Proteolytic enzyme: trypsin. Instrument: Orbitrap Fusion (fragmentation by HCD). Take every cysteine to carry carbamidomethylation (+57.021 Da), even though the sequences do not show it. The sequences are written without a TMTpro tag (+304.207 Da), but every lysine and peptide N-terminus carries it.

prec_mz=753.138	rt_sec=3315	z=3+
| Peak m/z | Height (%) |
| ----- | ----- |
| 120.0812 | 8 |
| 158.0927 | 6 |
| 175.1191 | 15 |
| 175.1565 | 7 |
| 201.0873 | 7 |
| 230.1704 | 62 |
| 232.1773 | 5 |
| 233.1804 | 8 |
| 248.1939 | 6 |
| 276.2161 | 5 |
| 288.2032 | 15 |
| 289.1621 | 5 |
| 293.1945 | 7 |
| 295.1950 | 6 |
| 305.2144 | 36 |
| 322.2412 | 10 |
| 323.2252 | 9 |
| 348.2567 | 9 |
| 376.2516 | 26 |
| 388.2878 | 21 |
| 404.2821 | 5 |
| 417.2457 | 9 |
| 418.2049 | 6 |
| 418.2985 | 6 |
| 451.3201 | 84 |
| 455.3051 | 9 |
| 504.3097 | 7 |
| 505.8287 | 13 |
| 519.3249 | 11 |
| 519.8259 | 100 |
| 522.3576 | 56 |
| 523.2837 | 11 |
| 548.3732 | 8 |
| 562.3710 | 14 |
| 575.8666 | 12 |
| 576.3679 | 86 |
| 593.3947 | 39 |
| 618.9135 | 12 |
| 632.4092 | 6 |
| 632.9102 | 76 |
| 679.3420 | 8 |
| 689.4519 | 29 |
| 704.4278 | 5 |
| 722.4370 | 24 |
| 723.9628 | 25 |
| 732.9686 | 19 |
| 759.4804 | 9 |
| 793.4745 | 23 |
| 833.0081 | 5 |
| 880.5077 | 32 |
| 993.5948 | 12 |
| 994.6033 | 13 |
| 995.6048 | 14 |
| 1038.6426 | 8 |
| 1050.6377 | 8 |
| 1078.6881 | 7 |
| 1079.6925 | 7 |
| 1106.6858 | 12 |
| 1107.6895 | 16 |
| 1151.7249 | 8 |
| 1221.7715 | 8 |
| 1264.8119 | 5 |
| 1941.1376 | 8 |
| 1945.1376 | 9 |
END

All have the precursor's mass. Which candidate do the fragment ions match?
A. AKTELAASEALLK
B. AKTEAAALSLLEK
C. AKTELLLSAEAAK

The answer is C. Matched b and y ion counts: 8 for A, 5 for B and 18 for C.

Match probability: 0.99
Explained peaks:
201.09: int. AE
305.21: whole tag
348.26: a1
376.25: b1
451.32: y1
455.31: b3 2+
519.83: b4 2+
522.36: y2
576.37: b5 2+
593.39: y3
632.91: b6 2+
689.45: b7 2+
704.43: y4-H2O
722.44: y4
723.96: b8-H2O 2+
732.97: b8 2+
759.48: b9-H2O 2+
793.47: y5
833.01: b10 2+
880.51: y6
993.59: y7
994.60: y7 13C
995.60: y7 13C2
1038.64: b4
1151.72: b5
1264.81: b6